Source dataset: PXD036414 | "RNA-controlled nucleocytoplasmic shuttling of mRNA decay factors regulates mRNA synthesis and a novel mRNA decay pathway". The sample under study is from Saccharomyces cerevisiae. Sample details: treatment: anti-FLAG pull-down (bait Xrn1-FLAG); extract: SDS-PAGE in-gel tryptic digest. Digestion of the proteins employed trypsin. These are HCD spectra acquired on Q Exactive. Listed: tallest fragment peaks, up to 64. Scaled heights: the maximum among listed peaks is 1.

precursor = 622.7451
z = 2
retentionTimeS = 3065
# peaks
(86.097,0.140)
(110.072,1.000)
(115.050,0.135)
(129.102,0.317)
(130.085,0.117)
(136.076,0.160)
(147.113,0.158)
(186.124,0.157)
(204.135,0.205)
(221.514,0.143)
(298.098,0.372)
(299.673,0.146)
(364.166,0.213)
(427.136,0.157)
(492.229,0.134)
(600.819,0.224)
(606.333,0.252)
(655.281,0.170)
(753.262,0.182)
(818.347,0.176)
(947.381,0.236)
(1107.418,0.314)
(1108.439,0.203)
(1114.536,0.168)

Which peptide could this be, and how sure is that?
HC[Carbamidomethyl]EYYQC[Carbamidomethyl]GK, high, 99%

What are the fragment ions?
ion	m/z
immonium H	110.072
b2	298.098
y1-H2O	129.102
y8	1107.418
y7	947.381
y3	364.166
y2	204.135
b5	753.262
y6	818.347
y5	655.281
immonium Y	136.076
y1	147.113
b3	427.136
y2-H2O	186.124
y4	492.229
y1-NH3	130.085

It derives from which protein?
1,3-beta-glucan synthase component FKS1 (FKS1, P38631), residues 1238 to 1246 (other genes whose proteins hold it: 1).

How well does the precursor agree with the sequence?
theoretical_mz=622.7448; error=+0.5 ppm.

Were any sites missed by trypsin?
No, none.